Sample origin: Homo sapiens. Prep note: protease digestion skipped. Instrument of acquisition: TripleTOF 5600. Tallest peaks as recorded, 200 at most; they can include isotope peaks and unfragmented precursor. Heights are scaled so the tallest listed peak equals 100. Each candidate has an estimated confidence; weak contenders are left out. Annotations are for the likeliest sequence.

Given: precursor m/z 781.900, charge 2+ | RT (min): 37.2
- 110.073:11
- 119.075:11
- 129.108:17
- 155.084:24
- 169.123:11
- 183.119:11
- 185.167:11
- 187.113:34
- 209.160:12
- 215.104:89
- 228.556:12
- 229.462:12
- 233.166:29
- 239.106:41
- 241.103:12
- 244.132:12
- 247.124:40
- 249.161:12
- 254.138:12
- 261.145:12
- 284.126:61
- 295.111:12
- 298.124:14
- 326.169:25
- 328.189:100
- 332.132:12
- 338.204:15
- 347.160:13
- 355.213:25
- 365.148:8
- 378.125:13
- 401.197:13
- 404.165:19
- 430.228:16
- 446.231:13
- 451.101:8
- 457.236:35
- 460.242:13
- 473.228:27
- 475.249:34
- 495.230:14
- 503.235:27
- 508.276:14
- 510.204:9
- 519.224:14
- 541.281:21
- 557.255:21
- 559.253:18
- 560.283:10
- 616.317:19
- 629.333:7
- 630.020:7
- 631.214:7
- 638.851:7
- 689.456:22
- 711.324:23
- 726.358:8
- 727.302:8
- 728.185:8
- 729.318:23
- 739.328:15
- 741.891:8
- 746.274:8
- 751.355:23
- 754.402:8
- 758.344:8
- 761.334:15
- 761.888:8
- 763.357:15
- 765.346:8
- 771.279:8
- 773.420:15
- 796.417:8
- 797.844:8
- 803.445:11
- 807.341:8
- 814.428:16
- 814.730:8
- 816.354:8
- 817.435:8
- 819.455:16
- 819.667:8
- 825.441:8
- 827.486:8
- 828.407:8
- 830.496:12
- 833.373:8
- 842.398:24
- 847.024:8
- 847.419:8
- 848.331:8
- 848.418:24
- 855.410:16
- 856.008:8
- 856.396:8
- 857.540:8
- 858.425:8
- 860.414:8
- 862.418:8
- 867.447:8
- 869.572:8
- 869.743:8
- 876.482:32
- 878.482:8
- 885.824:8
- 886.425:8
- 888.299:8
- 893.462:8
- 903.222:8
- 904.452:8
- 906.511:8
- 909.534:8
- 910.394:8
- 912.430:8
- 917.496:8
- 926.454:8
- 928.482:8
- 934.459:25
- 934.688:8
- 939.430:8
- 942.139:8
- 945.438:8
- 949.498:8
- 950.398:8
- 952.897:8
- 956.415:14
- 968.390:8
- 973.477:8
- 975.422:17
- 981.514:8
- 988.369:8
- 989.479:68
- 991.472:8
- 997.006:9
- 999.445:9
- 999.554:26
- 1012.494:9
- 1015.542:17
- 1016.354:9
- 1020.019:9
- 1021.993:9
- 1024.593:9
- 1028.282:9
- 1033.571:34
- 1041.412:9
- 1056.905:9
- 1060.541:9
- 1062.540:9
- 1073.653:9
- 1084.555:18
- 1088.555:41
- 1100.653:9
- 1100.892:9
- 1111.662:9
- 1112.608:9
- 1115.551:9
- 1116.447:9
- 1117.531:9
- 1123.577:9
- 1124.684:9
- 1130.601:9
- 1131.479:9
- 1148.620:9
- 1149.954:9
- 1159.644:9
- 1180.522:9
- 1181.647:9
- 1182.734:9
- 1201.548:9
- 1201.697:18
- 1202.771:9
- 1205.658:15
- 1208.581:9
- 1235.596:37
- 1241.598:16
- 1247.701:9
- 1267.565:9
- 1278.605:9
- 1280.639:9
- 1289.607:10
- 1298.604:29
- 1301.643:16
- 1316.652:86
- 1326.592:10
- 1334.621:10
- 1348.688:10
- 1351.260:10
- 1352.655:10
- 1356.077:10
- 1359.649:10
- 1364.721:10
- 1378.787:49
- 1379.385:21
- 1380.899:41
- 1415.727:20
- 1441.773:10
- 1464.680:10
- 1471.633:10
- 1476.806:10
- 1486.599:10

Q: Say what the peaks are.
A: y2 (247.124), y4 (473.228), y6 (629.333), y9 (975.422), y10 (1088.555), y11 (1235.596), y12 (1348.688), b2 (215.104), b3 (328.189), b4 (475.249), b8 (934.459), b9 (1033.571), b12 (1316.652), b13 (1415.727), b4-H2O (457.236), b7-NH3 (814.428), b9-H2O (1015.542), b9-H2O++ (508.276), b12-H2O (1298.604), a2 (187.113), int(GPE) (284.126), int(PEV) (326.169)

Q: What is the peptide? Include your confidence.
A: DVLFLKDCVGPEVE
Confidence: secure

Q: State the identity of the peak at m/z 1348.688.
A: The signal at m/z 1348.688 is annotated y12: the last 12 residues (LFLKDCVGPEVE), charge 1+.

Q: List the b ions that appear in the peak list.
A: b2, b3, b4, b8, b9, b12 and b13.

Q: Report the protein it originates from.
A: Phosphoglycerate kinase 1 (PGK1, P00558), residues 92 to 105.

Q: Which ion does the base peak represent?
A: That peak, m/z 328.189, is b3: the first 3 residues (DVL), charge 1+.